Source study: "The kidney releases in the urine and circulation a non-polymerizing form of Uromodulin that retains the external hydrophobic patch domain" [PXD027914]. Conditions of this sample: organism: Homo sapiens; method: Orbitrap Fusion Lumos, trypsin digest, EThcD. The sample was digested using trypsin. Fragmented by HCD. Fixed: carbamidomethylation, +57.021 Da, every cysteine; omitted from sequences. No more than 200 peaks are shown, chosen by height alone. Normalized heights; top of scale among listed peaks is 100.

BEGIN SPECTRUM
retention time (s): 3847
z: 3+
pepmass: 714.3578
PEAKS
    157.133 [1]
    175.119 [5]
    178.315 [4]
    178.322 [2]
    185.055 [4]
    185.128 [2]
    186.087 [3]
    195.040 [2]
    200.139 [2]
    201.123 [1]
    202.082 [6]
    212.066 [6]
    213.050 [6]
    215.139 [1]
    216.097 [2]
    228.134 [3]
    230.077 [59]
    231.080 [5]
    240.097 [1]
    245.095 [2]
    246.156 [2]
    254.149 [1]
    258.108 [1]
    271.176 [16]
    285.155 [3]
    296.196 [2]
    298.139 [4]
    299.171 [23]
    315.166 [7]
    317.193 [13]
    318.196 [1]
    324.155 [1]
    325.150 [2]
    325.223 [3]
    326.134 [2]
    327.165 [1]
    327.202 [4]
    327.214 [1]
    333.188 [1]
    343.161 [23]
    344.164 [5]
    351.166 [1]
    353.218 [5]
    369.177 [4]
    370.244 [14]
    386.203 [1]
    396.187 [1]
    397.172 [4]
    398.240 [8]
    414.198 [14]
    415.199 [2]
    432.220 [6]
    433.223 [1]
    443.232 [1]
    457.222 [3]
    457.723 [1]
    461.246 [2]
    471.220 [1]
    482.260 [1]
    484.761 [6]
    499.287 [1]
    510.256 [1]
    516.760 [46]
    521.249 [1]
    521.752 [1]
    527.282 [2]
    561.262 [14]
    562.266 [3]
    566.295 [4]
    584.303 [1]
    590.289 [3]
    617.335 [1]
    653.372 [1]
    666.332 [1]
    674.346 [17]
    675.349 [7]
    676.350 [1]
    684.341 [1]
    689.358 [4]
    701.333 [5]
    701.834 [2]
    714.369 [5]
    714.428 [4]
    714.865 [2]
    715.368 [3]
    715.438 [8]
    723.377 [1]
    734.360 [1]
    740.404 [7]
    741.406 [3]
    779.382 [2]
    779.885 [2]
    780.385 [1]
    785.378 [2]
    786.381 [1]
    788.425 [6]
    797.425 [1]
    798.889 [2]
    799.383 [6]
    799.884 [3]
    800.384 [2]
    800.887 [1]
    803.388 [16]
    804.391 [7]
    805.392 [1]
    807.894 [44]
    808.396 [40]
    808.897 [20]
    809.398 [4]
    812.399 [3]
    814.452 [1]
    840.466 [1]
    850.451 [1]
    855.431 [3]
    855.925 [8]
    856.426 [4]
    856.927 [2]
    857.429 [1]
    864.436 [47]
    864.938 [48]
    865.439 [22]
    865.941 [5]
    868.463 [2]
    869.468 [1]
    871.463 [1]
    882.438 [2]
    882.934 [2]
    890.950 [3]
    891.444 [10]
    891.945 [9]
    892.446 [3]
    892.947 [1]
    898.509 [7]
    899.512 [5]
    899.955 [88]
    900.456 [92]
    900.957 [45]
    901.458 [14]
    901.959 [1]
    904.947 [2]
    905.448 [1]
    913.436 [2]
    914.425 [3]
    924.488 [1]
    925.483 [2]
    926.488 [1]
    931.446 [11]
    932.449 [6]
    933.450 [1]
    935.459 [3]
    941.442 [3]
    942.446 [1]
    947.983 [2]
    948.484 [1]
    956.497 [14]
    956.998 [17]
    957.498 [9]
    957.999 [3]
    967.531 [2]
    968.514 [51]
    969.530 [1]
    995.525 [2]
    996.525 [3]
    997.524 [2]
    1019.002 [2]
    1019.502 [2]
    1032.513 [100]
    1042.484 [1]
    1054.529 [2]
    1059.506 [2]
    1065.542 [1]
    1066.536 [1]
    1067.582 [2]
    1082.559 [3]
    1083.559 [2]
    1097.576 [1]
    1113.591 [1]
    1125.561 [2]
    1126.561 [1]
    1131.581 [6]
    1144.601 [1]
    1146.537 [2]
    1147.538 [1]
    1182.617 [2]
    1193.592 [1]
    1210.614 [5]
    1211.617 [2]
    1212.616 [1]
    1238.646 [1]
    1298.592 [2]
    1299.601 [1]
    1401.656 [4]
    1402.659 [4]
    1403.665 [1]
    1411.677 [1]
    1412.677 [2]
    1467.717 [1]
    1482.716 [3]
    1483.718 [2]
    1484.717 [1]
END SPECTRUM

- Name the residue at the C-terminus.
  That is arginine (R).

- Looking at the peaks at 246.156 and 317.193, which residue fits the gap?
  Taking the difference yields 71.037, in agreement with alanine (A), residue mass 71.037.

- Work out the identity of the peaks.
  y1 +R = 175.119 | y2 +A = 246.156 | y3 +A = 317.193 | y4 +D = 432.220 | y5 +E = 561.262 | y6 +I = 674.346 | y7 +E = 803.388 | y8 +Q = 931.446 | y9 +Q = 1059.506 | y10 +S = 1146.537 | y13 +PSA = 1401.656 | y13^2+ = 701.333 | y14^2+ +R = 779.382 | y15^2+ +G = 807.894 | y16^2+ +L = 864.436 | y17^2+ +A = 899.955 | y18^2+ +I = 956.497 | b2 +DN = 230.077 | b3 +I = 343.161 | b4 +A = 414.198 | b5 +L = 527.282 | b6 +G = 584.303 | b7 +R = 740.404 | b9 +PS = 924.488 | b10 +A = 995.525 | b11 +S = 1082.559 | b12 +Q = 1210.614 | b14 +QE = 1467.717 | b14^2+ = 734.360 | b16^2+ +IE = 855.431 | y7-H2O = 785.378 | y8-H2O = 913.436 | y8-NH3 = 914.425 | y8-H2O^2+ = 457.222 | y9-NH3 = 1042.484 | y9-H2O^2+ = 521.249 | y15-H2O^2+ = 798.889 | y15-NH3^2+ = 799.383 | y16-NH3^2+ = 855.925 | y17-H2O^2+ = 890.950 | y17-NH3^2+ = 891.444 | y18-NH3^2+ = 947.983 | b2-H2O = 212.066 | b2-NH3 = 213.050 | b3-H2O = 325.150 | b3-NH3 = 326.134 | b4-H2O = 396.187 | b4-NH3 = 397.172 | b5-NH3 = 510.256 | b6-H2O = 566.295 | b7-NH3 = 723.377 | b12-NH3 = 1193.592 | a2 = 202.082 | a3 = 315.166 | a4 = 386.203 | a5 = 499.287 | a10 = 967.531 | a12 = 1182.617 | int. IA-CO = 157.133 | int. IA = 185.128 | int. NI-CO = 200.139 | int. SQ = 216.097 | int. NI = 228.134 | int. QE-H2O = 240.097 | int. QE = 258.108 | int. NIA = 299.171 | int. LGR = 327.214 | int. PSASQ = 471.220 | b2 iso1 = 231.080 | y3 iso1 = 318.196 | b3 iso1 = 344.164 | b4 iso1 = 415.199 | y4 iso1 = 433.223 | y8-H2O^2+ iso1 = 457.723 | y9-H2O^2+ iso1 = 521.752 | y5 iso1 = 562.266 | y6 iso1 = 675.349 | y6 iso2 = 676.350 | y13^2+ iso1 = 701.834 | b7 iso1 = 741.406 | y14^2+ iso1 = 779.885 | y14^2+ iso2 = 780.385 | y7-H2O iso1 = 786.381 | y15-NH3^2+ iso1 = 799.884 | y15-NH3^2+ iso2 = 800.384 | y15-NH3^2+ iso3 = 800.887 | y7 iso1 = 804.391 | y7 iso2 = 805.392 | y15^2+ iso1 = 808.396 | y15^2+ iso2 = 808.897 | y15^2+ iso3 = 809.398 | y16-NH3^2+ iso1 = 856.426 | y16-NH3^2+ iso2 = 856.927 | y16-NH3^2+ iso3 = 857.429 | y16^2+ iso1 = 864.938 | y16^2+ iso2 = 865.439 | y16^2+ iso3 = 865.941 | y17-NH3^2+ iso1 = 891.945 | y17-NH3^2+ iso2 = 892.446 | y17-NH3^2+ iso3 = 892.947 | y17^2+ iso1 = 900.456 | y17^2+ iso2 = 900.957 | y17^2+ iso3 = 901.458 | y8 iso1 = 932.449 | y8 iso2 = 933.450 | y18-NH3^2+ iso1 = 948.484 | y18^2+ iso1 = 956.998 | y18^2+ iso2 = 957.498 | y18^2+ iso3 = 957.999 | b11 iso1 = 1083.559 | y10 iso1 = 1147.538 | b12 iso1 = 1211.617 | b12 iso2 = 1212.616 | y13 iso1 = 1402.659 | y13 iso2 = 1403.665

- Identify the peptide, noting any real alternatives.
  DNIALGRPSASQQEIEDAAR (very high, 99%)

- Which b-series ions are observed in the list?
  b2, b3, b4, b5, b6, b7, b9, b10, b11, b12, b14 and b16.

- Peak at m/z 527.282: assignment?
  m/z 527.282 = b5; the first 5 residues (DNIAL), charge 1+.